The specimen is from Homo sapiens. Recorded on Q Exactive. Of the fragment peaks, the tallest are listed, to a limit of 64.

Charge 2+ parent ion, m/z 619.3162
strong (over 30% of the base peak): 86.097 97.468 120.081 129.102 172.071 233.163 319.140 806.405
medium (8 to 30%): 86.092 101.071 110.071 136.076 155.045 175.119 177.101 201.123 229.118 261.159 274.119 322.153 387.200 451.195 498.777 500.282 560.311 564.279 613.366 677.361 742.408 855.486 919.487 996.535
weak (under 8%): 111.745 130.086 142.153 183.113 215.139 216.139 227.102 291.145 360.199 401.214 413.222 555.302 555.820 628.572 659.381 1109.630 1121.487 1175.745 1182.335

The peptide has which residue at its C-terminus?
R = arginine.

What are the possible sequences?
1. GNFLELLEM[Oxidation]R (almost certain)

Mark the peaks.
imm L/I = 86.097; imm F = 120.081; b2-NH3 = 155.045; b2 = 172.071; y1 = 175.119; internal FL-CO = 233.163; internal FL = 261.159; a3 = 291.145; b3 = 319.140; y2 = 322.153; y3-CH4SO = 387.200; y3 = 451.195; y4-CH4SO = 500.282; y4 = 564.279; y5-CH4SO = 613.366; y5 = 677.361; y6-CH4SO = 742.408; y6 = 806.405; y7-CH4SO = 855.486; y7 = 919.487

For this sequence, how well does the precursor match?
A theoretical m/z of 619.3159 puts the error at +0.5 ppm.